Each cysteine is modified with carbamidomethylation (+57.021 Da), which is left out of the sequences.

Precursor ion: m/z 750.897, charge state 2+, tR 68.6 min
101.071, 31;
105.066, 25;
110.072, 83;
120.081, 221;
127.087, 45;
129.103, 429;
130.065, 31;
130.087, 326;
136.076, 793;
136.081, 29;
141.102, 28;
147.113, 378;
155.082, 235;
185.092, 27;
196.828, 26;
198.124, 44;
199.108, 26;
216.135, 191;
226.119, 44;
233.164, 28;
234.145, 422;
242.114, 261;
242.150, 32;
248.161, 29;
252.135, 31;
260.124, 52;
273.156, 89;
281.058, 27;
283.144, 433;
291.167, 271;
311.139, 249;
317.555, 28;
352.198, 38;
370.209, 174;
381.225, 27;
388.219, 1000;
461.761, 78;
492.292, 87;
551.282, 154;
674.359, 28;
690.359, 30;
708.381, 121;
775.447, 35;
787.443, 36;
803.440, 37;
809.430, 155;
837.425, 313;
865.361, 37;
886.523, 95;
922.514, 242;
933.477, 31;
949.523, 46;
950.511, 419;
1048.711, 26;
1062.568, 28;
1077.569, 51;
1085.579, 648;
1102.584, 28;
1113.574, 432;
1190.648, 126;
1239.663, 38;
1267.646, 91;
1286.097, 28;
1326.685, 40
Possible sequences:
#1 YFIQREIYPGSK (0.99)
Modifications: none
Elemental formula: C71H105N17O19
Backbone bonds with an ion: 9 of 11
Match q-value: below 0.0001
Precursor neutral mass: 1499.779 Da
Order taken from the database: Y1-F2, Q4-R5
Marked peaks:
- 147.11: y1
- 234.15: y2
- 291.17: y3
- 388.22: y4
- 551.28: y5
- 1077.57: y9
- 1190.65: y10
- 311.14: b2
- 708.38: b5
- 837.43: b6
- 950.51: b7
- 1113.57: b8
- 1267.65: b10
- 129.10: y1-H2O
- 130.09: y1-NH3
- 216.14: y2-H2O
- 273.16: y3-H2O
- 370.21: y4-H2O
- 933.48: b7-NH3
- 283.14: a2
- 809.43: a6
- 922.51: a7
- 1085.58: a8
- 127.09: internal-PG-CO
- 155.08: internal-PG
- 242.11: internal-PGS
- 242.15: internal-IQ
- 101.07: immonium Q
- 120.08: immonium F
- 136.08: immonium Y

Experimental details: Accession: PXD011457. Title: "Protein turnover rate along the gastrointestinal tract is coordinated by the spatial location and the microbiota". Organism(s): Mus musculus. Conditions of this sample: fraction: SAX fraction pH 11. Proteins were subjected to digestion with trypsin. Fragmentation technique: HCD.